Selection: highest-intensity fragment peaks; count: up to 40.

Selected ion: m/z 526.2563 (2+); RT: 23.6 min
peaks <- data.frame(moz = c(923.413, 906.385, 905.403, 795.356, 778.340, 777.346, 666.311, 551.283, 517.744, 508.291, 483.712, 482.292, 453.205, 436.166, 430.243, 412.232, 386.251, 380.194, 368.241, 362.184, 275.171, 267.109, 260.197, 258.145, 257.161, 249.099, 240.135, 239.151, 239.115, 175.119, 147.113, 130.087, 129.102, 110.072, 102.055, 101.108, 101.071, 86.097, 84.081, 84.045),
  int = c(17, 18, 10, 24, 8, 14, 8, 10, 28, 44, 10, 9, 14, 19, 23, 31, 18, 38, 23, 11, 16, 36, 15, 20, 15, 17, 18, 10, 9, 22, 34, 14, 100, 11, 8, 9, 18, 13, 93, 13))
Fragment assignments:
147.113 y1
275.171 y2
551.283 y4
666.311 y5
795.356 y6
923.413 y7
257.161 b2
777.346 b6
905.403 b7
453.205 b7^2
129.102 y1-H2O
130.087 y1-NH3
258.145 y2-NH3
906.385 y7-NH3
239.151 b2-H2O
240.135 b2-NH3
101.108 a1
517.744 parent-NH3^2
84.045 immonium E-H2O
84.081 immonium K-NH3
101.071 immonium Q
102.055 immonium E
Peptide call: KQEDFEQK - almost certain
Modifications: none
Elemental formula: C45H70N12O17
Calculated monoisotopic mass: 1050.4982 Da
Precursor mass error: -0.1 ppm
Share of listed intensity explained: 59%
From protein: Protein KRI1 homolog (KRI1, Q8N9T8)
Position in protein: 290-297
Stretches of unproven order: F5-E6

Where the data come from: The sample was taken from Homo sapiens. Conditions of this sample: material: anti-Flag immunoprecipitate from whole-cell lysate; extract: Flag affinity pull-down, SDS-PAGE gel bands. Proteins were cut into peptides with trypsin. Instrument: Q Exactive HF; fragmentation: HCD.